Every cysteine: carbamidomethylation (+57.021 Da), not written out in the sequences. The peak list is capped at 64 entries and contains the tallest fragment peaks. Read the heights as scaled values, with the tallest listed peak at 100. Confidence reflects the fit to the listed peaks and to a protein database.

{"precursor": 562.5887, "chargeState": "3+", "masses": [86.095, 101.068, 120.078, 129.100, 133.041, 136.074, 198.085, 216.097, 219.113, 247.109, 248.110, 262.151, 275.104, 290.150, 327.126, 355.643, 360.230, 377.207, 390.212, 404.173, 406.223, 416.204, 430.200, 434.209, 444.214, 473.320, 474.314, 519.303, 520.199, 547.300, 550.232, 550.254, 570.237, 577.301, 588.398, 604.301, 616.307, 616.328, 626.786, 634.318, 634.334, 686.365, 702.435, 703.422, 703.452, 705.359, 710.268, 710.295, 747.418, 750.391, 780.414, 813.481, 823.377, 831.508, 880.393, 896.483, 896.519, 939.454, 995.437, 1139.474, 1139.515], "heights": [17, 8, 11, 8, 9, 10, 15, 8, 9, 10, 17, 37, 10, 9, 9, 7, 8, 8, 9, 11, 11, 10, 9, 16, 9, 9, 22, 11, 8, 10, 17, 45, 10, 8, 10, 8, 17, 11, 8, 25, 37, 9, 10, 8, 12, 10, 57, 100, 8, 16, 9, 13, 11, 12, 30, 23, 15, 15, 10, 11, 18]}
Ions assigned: 86.10 = imm(L/I); 120.08 = imm(F); 198.09 = b3-H2O; 216.10 = b3; 262.15 = y2; 290.15 = int(AFA); 355.64 = y5^2; 390.21 = y3; 434.21 = b5; 547.30 = b6; 550.23 = y4; 570.24 = y10^2; 604.30 = b7; 626.79 = y11^2; 710.27 = y5; 823.38 = y6; 880.39 = y7; 1139.47 = y10
Best candidate: GSAFAIGSDGLCCQSR
Estimated confidence: very strong, 99%
Modified residues: only the fixed ones | Chemical formula: C67H108N22O25S2 | Theoretical neutral mass: 1684.7297 Da | Intensity explained: 31% | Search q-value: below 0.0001 | Protein: ATP-dependent RNA helicase DDX1 (DDX1, Q92499) | Protein positions: 99-114 | Organism: Homo sapiens

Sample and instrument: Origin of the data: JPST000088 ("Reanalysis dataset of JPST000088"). Sample organism: Homo sapiens. The protein sample was treated with trypsin for digestion. Run on TripleTOF 5600.